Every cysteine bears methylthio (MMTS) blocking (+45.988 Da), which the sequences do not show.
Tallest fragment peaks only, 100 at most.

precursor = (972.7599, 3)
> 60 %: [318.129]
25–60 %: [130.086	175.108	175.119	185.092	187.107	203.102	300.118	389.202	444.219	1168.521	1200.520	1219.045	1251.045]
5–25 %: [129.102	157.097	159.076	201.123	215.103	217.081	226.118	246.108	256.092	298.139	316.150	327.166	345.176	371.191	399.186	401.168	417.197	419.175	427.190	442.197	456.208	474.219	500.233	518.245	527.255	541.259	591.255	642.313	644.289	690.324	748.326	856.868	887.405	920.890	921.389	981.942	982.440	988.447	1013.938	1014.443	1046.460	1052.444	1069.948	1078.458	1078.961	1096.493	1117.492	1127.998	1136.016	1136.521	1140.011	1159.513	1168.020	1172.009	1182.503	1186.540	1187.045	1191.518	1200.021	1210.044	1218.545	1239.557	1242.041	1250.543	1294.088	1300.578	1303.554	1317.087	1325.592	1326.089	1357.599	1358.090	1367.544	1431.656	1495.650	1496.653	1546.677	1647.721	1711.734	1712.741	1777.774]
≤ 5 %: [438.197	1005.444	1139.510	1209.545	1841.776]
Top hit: TTDVTGSVESVETDKGEETNM(ox)VM(ox)PGDR
Estimated probability: 0.99
Mods: oxidation on M21 and oxidation on M23 | Theoretical neutral mass: 2915.2648 Da | Precursor mass error: -2.4 ppm | Backbone bonds with an ion: 16 of 26 | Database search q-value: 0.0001 | Precursor neutral mass: 2915.258 Da
Peaks accounted for: y1 (175.119); y4 (444.219); y5 (591.255); y6 (690.324); y9 (1052.444); y12 (1367.544); y13 (1495.650); y13^2 (748.326); y15 (1711.734); y16^2 (920.890); y18^2 (1013.938); y19^2 (1078.458); y20^2 (1127.998); y22^2 (1200.021); y23^2 (1250.543); y25^2 (1357.599); b2 (203.102); b3 (318.129); b4 (417.197); b5 (518.245); y4-NH3 (427.190); y5-CH4SO (527.255); y8-CH4SO (887.405); y9-CH4SO (988.447); y10-CH4SO (1117.492); y12-CH4SO (1303.554); y13-CH4SO (1431.656); y14-CH4SO (1546.677); y15-CH4SO (1647.721); y18-CH4SO^2 (981.942); y19-CH4SO^2 (1046.460); y19-NH3^2 (1069.948); y22-CH4SO^2 (1168.020); y23-CH4SO^2 (1218.545); y25-CH4SO^2 (1325.592); b2-H2O (185.092); b3-H2O (300.118); b4-H2O (399.186); b5-H2O (500.233); b7-H2O (644.289); a2 (175.108); a4 (389.202); internal TG (159.076); internal SV (187.107); internal VT (201.123); internal DV (215.103); internal TD (217.081); internal TGS (246.108); internal TDV-H2O (298.139); internal TDV (316.150); internal TDK-H2O (327.166); internal TDK (345.176); internal ETDK (474.219); y16^2 isotope (921.389); y18-CH4SO^2 isotope (982.440); y18^2 isotope (1014.443); y19^2 isotope (1078.961); y22-CH4SO^2 isotope (1168.521); y22^2 isotope (1200.520); y23-CH4SO^2 isotope (1219.045); y23^2 isotope (1251.045); y25-CH4SO^2 isotope (1326.089); y25^2 isotope (1358.090); y13 isotope (1496.653); y15 isotope (1712.741)

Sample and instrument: The material is from Marchantia polymorpha. The protease used was trypsin. The instrument was Orbitrap Exploris 480, and the fragmentation method was HCD.